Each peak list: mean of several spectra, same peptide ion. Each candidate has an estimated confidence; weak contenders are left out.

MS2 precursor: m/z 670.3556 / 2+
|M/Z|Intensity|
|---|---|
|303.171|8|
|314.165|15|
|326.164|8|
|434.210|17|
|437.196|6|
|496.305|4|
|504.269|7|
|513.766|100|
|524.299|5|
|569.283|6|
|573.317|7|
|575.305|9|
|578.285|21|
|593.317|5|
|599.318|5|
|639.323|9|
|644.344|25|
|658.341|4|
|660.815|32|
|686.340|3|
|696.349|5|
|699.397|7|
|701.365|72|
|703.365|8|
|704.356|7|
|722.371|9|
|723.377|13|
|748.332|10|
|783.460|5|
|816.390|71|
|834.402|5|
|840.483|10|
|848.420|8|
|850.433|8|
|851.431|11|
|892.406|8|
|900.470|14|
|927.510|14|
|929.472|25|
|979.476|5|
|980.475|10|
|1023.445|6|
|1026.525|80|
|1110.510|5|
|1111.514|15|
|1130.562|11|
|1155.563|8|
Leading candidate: LAEPLDGPIMQR
Match probability: 99%
Mods: none; Calculated mass: 1338.6966 Da; Share of listed intensity explained: 65%; Stretches of unproven order: L1-A2, P8-I9, Q11-R12
Assigned peaks:
303.171: y2
314.165: b3
326.164: internal-PLD
434.210: y3
496.305: a5
513.766: y9(2+)
524.299: b5
569.283: y10-18(2+)
578.285: y10(2+)
593.317: internal-PLDGPI
639.323: b6
644.344: y5
696.349: b7
701.365: y6
816.390: y7
929.472: y8
1026.525: y9
1155.563: y10

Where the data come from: In terms of species, the sample is from Zea mays. The experiment used CID for fragmentation.